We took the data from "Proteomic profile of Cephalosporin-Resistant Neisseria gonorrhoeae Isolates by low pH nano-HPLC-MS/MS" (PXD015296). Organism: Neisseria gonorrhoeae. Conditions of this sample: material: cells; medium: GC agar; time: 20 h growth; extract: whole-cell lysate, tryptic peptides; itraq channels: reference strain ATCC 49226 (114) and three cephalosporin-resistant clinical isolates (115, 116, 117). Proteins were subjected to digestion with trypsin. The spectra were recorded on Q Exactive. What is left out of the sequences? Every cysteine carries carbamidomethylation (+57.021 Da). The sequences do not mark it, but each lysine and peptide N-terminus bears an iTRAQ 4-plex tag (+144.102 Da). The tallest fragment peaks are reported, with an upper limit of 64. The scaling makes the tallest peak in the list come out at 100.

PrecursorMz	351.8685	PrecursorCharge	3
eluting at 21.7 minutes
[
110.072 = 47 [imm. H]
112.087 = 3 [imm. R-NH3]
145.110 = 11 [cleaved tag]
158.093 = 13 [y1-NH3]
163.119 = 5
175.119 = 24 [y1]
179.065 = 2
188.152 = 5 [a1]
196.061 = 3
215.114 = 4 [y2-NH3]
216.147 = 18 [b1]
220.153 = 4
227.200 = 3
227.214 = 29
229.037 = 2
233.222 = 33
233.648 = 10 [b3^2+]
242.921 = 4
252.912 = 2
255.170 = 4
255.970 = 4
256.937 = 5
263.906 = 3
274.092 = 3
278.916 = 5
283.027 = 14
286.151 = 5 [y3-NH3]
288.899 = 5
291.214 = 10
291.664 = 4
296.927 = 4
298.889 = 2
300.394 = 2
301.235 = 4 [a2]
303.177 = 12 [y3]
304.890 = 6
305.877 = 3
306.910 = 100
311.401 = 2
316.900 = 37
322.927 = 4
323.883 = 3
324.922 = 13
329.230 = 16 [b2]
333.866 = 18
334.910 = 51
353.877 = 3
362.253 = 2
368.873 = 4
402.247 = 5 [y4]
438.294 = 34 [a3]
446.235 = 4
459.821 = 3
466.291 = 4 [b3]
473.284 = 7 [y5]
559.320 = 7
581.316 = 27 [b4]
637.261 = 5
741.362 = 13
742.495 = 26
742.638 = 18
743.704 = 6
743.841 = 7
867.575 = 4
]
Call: AIHDAVAGR (confidence 0.99)
Mods: only the fixed ones
Elemental formula: C42[13C]3H76N15[15N]O13
Monoisotopic mass: 1052.5849 Da
Precursor error: -1.1 ppm
Intensity explained: 33%
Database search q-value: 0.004
Observed mass: 1052.584 Da
Stretches of unproven order: A7-G8